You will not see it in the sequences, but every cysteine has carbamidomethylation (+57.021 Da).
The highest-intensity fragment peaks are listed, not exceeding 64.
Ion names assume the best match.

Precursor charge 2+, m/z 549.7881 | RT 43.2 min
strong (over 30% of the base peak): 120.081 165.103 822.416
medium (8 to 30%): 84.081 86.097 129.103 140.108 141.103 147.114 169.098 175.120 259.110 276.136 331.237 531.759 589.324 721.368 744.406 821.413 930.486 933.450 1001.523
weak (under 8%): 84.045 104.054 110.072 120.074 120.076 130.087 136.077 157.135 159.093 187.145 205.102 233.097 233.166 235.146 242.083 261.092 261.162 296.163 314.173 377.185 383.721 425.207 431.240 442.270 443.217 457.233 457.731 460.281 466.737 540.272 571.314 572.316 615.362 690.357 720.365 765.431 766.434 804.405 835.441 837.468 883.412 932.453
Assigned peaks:
175.120 y1
431.240 y3
615.362 y4
744.406 y5
930.486 y6
1001.523 y7
169.098 b2
457.233 y6-NH3^2
141.103 a2
84.045 imm E-H2O
159.093 imm W
Peptide candidates:
* PAWEK[Propionyl]QQR	0.40
Measured neutral mass: 1097.562 Da

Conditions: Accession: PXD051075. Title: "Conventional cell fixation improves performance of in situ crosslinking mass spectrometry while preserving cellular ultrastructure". The study covers Escherichia coli and Homo sapiens. Sample conditions: strain: A549; material: cells; treatment: 4% formaldehyde fixation; dose: 1 mM labeling reagent; time: 30 min labeling; medium: Ham's F-12K with 10% FBS. Protein digestion was performed with trypsin. These are HCD spectra acquired on Orbitrap Eclipse.